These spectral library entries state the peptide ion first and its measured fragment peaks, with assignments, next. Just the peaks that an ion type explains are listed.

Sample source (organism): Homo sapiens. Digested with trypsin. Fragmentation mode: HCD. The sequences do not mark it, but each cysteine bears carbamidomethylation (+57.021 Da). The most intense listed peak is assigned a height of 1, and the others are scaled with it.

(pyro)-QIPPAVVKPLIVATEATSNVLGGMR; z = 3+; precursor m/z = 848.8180
175.120 0.20 (y1)
231.098 0.10 (int. TE)
266.151 0.12 (int. PPA)
284.126 0.10 (int. ATE-H2O)
302.135 0.10 (int. ATE)
322.177 0.14 (b3)
363.181 0.15 (y3)
365.221 0.15 (int. PPAV)
419.233 0.09 (b4)
420.204 0.68 (y4)
452.326 0.11 (int. KPLI)
462.271 0.09 (a5)
464.290 0.16 (int. PPAVV)
490.268 0.40 (b5)
494.337 0.09 (int. PLIVA)
533.289 0.53 (y5)
589.337 0.39 (b6)
592.381 0.09 (int. PPAVVK)
619.900 0.24 (b12++)
632.359 0.18 (y6)
655.417 0.13 (b13++)
688.407 0.25 (b7)
696.939 0.14 (b14-H2O++)
697.441 0.17 (b14-H2O++ isotope)
705.948 0.09 (b14++)
706.453 0.09 (b14++ isotope)
746.402 0.40 (y7)
761.463 0.15 (b15-H2O++)
761.963 0.23 (b15-H2O++ isotope)
833.433 0.77 (y8)
934.480 1.00 (y9)
987.505 0.09 (y10-H2O)
988.492 0.10 (y10-NH3)
1005.519 0.86 (y10)
1026.636 0.16 (b10)
1116.547 0.11 (y11-H2O)
1134.564 0.31 (y11)
1139.726 0.43 (b11)
1235.609 0.29 (y12)
1288.627 0.10 (y13-H2O)
1306.654 0.14 (y13)
How sure: almost certain

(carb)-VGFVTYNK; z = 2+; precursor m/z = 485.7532
115.087 1.00 (a1)
120.081 0.77 (Imm-F)
129.102 0.30 (y1-H2O)
136.076 0.29 (Imm-Y)
143.082 0.45 (b1)
147.113 0.20 (y1)
200.103 0.22 (b2)
261.156 0.18 (y2)
304.165 0.10 (int. GFV)
319.176 0.09 (a3)
347.171 0.14 (b3)
424.219 0.18 (y3)
525.267 0.45 (y4)
624.335 0.38 (y5)
771.402 0.14 (y6)
828.425 0.69 (y7)
How sure: almost certain

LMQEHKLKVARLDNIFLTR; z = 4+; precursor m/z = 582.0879
120.081 0.13 (Imm-F)
175.119 0.05 (y1)
217.138 0.43 (a2)
245.132 0.12 (b2)
504.786 0.05 (b8++)
521.639 0.14 (b13+++)
536.321 0.04 (y4)
554.320 0.30 (b9++)
577.835 0.21 (precursor-NH3++++)
578.081 0.14 (precursor-NH3++++ isotope)
608.703 0.13 (y15+++)
609.039 0.17 (y15+++ isotope)
651.714 0.08 (y16+++)
659.392 0.10 (y11++)
659.888 0.14 (y11++ isotope)
694.408 0.68 (y17+++)
694.740 1.00 (y17+++ isotope)
723.441 0.05 (y12++)
738.086 0.33 (y18+++)
763.453 0.05 (y6)
779.988 0.06 (y13++)
How sure: almost certain